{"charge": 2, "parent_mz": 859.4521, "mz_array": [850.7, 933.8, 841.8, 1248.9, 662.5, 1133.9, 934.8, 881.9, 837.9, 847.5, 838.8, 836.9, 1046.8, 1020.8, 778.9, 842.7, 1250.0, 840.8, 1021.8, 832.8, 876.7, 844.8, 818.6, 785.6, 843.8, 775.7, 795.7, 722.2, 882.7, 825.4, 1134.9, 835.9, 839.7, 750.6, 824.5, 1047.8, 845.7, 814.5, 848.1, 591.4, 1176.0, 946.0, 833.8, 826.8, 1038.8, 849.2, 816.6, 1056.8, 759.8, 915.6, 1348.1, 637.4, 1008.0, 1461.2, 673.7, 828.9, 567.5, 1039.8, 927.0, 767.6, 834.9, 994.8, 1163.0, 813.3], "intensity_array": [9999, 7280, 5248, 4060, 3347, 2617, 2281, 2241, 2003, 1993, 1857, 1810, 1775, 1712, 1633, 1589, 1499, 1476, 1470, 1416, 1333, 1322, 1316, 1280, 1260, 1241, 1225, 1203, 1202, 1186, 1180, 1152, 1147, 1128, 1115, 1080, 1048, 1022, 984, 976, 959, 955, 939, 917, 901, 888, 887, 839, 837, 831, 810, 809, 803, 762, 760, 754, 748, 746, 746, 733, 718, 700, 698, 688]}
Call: QELVDSLGTIAQSGTAK
Certainty: very high
Other contenders: none
Modified residues: none; Elemental formula: C72H124N20O28; Backbone bonds with an ion: 11 of 16; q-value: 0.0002; Observed mass: 1716.890 Da
Peak labels: 850.7 is prec-H2O++, 933.8 is y(10), 1248.9 is y(13), 662.5 is y(7), 1133.9 is y(12), 934.8 is y(10) M+1, 1046.8 is y(11), 1250.0 is y(13) M+1, 876.7 is y(9), 785.6 is b(7), 775.7 is y(8), 795.7 is y(16)++, 1134.9 is y(12) M+1, 1047.8 is y(11) M+1, 591.4 is y(6), 1038.8 is b(10)-H2O, 1056.8 is b(10), 1348.1 is y(14), 1461.2 is y(15), 767.6 is b(7)-H2O

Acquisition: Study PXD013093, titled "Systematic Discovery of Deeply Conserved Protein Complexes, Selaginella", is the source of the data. The biological material was derived from Selaginella moellendorffii. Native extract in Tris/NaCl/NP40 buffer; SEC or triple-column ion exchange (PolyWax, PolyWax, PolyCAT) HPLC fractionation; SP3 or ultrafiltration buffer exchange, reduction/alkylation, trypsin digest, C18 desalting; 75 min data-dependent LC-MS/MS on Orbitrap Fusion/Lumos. The sample: run type: fraction series; material: green tissue; extract: native protein extract, size exclusion chromatography; fraction: SEC fraction 23. The enzyme used for digestion was trypsin. The mass spectrometer used for acquisition was Orbitrap Fusion Lumos. Fragment tolerance: 0.5 m/z.